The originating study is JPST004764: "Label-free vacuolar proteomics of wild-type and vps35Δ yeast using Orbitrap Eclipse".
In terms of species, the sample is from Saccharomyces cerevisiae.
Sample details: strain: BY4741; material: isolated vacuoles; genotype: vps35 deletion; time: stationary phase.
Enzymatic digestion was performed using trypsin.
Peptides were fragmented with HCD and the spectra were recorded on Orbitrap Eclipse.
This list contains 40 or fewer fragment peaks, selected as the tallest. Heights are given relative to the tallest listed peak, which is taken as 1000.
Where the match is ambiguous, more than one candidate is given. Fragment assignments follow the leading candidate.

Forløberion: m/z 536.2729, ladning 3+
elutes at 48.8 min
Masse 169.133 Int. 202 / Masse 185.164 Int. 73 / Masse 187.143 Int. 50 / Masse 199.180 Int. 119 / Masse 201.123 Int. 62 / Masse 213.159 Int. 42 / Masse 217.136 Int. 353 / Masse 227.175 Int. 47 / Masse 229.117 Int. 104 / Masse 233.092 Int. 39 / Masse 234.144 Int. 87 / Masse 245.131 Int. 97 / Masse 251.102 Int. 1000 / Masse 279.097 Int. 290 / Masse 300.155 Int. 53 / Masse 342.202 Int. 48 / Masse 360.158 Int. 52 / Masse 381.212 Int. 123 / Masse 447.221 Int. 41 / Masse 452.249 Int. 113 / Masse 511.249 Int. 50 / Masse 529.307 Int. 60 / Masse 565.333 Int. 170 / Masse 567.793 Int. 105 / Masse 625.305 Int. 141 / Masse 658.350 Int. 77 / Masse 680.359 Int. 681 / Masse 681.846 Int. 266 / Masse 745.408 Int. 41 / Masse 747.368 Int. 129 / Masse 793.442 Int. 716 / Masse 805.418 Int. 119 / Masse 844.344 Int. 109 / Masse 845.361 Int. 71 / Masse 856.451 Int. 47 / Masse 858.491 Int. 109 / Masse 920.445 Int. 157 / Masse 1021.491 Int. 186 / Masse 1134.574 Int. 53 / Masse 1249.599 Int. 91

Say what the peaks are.
y4: 529.307
y5: 658.350
y6: 805.418
y7: 920.445
y8: 1021.491
y8(2+): 511.249
y9: 1134.574
y9(2+): 567.793
y10: 1249.599
y10(2+): 625.305
y11(2+): 681.846
y12(2+): 747.368
b2: 245.131
a2: 217.136
internal IDL: 342.202
internal MID: 360.158

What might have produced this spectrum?
1) IMIDLTDFEERPK (almost certain)
Apparently also in the isolation window: DYIDLAFSK [z=2] - y2 234.144, b2 279.097, y3 381.212, y4 452.249, y5 565.333, y6 680.359, y7 793.442